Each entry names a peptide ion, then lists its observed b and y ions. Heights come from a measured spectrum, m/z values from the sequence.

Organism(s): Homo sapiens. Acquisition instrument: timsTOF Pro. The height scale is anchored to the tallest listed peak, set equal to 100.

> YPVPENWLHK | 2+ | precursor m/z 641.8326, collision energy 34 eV
360.192 100 b3
583.335 63 y4
697.378 68 y5
700.330 50 b6
826.421 38 y6
923.473 81 y7
1022.542 78 y8
1136.552 52 b9

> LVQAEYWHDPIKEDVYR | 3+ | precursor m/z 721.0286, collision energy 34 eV
338.182 37 y2
341.218 60 b3
412.255 23 b4
437.251 47 y3
510.280 25 y8(2+)
541.298 26 b5
552.278 39 y4
567.793 62 y9(2+)
636.323 41 y10(2+)
681.320 40 y5
704.361 22 b6
729.362 38 y11(2+)
809.415 21 y6
810.894 43 y12(2+)
862.918 28 b14(2+)
875.415 48 y13(2+)
890.441 25 b7
910.934 48 y14(2+)
912.452 29 b15(2+)
922.499 63 y7
974.963 80 y15(2+)
1019.552 100 y8
1024.497 41 y16(2+)
1134.579 32 y9
1142.526 35 b9
1271.638 26 y10
1620.781 20 y12

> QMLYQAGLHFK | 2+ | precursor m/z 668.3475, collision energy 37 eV
260.106 71 b2
431.240 55 y3
544.324 43 y4
601.346 100 y5
672.383 78 y6
800.441 65 y7
963.505 26 y8
1076.589 45 y9
1207.629 29 y10

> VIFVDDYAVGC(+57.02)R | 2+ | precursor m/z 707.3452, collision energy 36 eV
392.171 25 y3
459.297 38 b4
491.239 68 y4
562.277 100 y5
725.340 53 y6
840.367 6 y7
955.394 58 y8
1054.462 26 y9
1201.531 27 y10

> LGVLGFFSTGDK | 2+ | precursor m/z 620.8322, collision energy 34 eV
270.181 55 b3
319.161 34 y3
420.209 43 y4
507.241 100 y5
587.355 43 b6
654.309 40 y6
801.378 37 y7
858.399 81 y8
971.483 88 y9
1070.552 38 y10
1127.573 52 y11

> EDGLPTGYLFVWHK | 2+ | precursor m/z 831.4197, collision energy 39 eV
302.098 31 b3
470.251 43 y3
512.235 100 b5
569.319 25 y4
716.388 42 y5
829.472 49 y6
992.535 27 y7
1049.557 49 y8
1150.604 71 y9
1247.657 14 y10

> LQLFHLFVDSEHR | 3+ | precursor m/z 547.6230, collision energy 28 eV
242.150 83 b2
312.178 76 y2
371.678 76 y6(2+)
528.253 87 y4
639.361 49 b5
643.279 27 y5
643.817 96 y10(2+)
700.359 77 y11(2+)
742.348 60 y6
764.389 62 y12(2+)
889.416 96 y7
899.514 19 b7
1002.500 100 y8
1286.628 58 y10

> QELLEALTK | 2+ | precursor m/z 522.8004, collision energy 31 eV
361.245 24 y3
371.193 54 b3
432.282 20 y4
561.324 100 y5
674.408 62 y6
684.356 19 b6
787.492 37 y7
916.535 23 y8

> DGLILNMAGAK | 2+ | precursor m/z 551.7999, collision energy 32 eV
275.171 37 y3
286.140 63 b3
346.208 58 y4
399.224 40 b4
477.249 35 y5
591.292 28 y6
704.376 100 y7
817.460 61 y8
930.544 21 y9

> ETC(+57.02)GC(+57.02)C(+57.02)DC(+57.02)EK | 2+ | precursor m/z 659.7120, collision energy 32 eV
276.155 85 y2
436.186 58 y3
448.150 44 b4
551.213 40 y4
711.244 54 y5
871.274 38 y6
928.296 100 y7
1088.326 30 y8

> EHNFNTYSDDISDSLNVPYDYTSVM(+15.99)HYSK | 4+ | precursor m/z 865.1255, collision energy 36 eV
434.205 54 y7(2+)
528.220 60 b4
534.267 44 y4
612.234 73 b10(2+)
642.263 63 b5
668.776 92 b11(2+)
681.302 46 y5
743.311 71 b6
753.832 100 y12(2+)
780.371 64 y6
803.366 55 y13(2+)
860.388 33 y14(2+)
867.403 34 y7
906.374 41 b7
916.930 85 y15(2+)
968.451 55 y8
1017.959 53 y17(2+)
1061.475 88 y18(2+)
1106.477 21 b19(2+)
1131.514 53 y9
1223.460 47 b10
1233.044 54 y21(2+)
1245.522 45 b21(2+)
1339.562 45 b23(2+)
1409.604 41 y11

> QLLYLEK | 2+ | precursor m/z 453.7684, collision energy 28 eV
276.155 61 y2
389.239 67 y3
552.303 100 y4
631.381 27 b5
665.387 62 y5

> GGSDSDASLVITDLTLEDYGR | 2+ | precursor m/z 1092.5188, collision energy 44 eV
395.204 54 y3
404.141 81 b5
510.231 58 y4
519.168 87 b6
590.205 77 b7
639.273 75 y5
677.237 54 b8
752.357 27 y6
790.321 100 b9
853.405 43 y7
889.390 56 b10
966.489 34 y8
1002.474 47 b11
1081.516 61 y9
1103.521 77 b12
1182.564 44 y10
1295.648 68 y11
1394.716 27 y12